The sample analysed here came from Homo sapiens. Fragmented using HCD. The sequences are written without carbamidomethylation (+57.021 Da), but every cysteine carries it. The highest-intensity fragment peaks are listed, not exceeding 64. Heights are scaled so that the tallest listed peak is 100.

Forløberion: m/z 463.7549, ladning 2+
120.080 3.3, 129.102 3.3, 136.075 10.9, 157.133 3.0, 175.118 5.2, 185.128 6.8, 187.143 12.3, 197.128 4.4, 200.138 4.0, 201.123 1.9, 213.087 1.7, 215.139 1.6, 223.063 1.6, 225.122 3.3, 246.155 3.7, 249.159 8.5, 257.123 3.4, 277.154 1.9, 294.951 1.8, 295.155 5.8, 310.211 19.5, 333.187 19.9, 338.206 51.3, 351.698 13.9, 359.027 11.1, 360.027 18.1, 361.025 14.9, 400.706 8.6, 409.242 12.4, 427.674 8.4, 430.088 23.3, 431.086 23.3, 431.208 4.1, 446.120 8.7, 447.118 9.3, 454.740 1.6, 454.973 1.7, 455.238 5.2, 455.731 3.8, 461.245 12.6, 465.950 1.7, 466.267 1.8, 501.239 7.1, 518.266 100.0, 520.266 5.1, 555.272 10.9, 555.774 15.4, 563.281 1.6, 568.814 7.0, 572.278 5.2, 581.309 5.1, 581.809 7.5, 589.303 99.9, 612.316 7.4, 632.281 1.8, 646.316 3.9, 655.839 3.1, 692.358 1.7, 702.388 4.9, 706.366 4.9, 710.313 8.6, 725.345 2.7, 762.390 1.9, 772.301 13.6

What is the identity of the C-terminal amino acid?
The residue is arginine (R).

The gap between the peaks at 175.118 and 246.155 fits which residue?
For a gap of 71.037, the match is alanine (A), with residue mass 71.037.

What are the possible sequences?
[-17.0265]-QLIAGQSAR (confidence 99%)

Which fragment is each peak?
m/z 175.118: y(1)
m/z 246.155: y(2)
m/z 333.187: y(3)
m/z 461.245: y(4)
m/z 518.266: y(5)
m/z 589.303: y(6)
m/z 295.155: y(6)++
m/z 702.388: y(7)
m/z 351.698: y(7)++
m/z 225.122: b(2)
m/z 338.206: b(3)
m/z 409.242: b(4)
m/z 466.267: b(5)
m/z 501.239: y(5)-NH3
m/z 572.278: y(6)-NH3
m/z 197.128: a(2)
m/z 310.211: a(3)
m/z 455.238: precursor-NH3++
m/z 157.133: int IA-CO
m/z 185.128: int IA
m/z 257.123: int AGQ